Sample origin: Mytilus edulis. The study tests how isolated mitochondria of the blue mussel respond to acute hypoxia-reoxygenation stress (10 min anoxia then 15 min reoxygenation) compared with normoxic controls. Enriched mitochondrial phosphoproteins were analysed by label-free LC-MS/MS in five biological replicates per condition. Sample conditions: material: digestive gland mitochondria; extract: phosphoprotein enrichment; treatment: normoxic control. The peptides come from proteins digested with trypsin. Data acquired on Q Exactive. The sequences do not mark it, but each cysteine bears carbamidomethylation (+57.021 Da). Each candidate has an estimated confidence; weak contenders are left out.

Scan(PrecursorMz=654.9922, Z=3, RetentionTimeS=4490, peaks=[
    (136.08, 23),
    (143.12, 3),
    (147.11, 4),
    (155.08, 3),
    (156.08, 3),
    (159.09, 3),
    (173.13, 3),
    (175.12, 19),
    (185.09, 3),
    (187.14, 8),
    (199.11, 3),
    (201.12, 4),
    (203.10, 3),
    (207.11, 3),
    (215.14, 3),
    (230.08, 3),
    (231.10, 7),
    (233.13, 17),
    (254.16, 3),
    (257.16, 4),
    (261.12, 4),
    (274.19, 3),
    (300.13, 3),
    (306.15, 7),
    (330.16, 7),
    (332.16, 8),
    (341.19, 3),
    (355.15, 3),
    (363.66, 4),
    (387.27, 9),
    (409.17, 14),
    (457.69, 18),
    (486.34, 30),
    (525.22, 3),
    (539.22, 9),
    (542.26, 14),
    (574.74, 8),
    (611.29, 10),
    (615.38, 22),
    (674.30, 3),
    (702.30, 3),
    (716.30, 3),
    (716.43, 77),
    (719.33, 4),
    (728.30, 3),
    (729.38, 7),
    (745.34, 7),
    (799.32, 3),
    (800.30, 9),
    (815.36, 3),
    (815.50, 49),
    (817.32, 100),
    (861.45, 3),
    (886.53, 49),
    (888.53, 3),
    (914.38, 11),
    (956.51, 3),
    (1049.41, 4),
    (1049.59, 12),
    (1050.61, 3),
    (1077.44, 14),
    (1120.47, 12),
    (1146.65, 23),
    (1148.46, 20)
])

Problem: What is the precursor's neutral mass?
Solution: The expression (m/z − 1.00728) × 3 evaluates to 1961.955 Da.

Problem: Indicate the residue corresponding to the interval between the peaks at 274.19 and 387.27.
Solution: The interval measures 113.08 and matches leucine or isoleucine (L/I), residue mass 113.08.

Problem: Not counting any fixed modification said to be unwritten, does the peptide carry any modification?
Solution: No modifications to list.

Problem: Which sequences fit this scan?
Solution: {"RPSSNCDPYAVTEVIVR": "99%"}

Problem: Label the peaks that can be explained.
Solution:
175.12 y1
274.19 y2
387.27 y3
486.34 y4
615.38 y5
716.43 y6
815.50 y7
886.53 y8
1049.59 y9
1146.65 y10
254.16 b2
341.19 b3
542.26 b5
702.30 b6
817.32 b7
409.17 b7++
914.38 b8
457.69 b8++
1077.44 b9
539.22 b9++
1148.46 b10
574.74 b10++
257.16 y2-NH3
799.32 b7-H2O
800.30 b7-NH3
674.30 a6
1120.47 a10
173.13 int VT-CO
185.09 int PS
201.12 int VT
203.10 int TE-CO
231.10 int TE
233.13 int PY-CO
261.12 int PY
330.16 int VTE
332.16 int PYA
136.08 immonium Y

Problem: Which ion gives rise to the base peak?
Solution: The peak at m/z 817.32 is assigned to b7, which represents the first 7 residues (RPSSNCD), charge 1+.

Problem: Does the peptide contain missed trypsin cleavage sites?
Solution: No missed cleavages.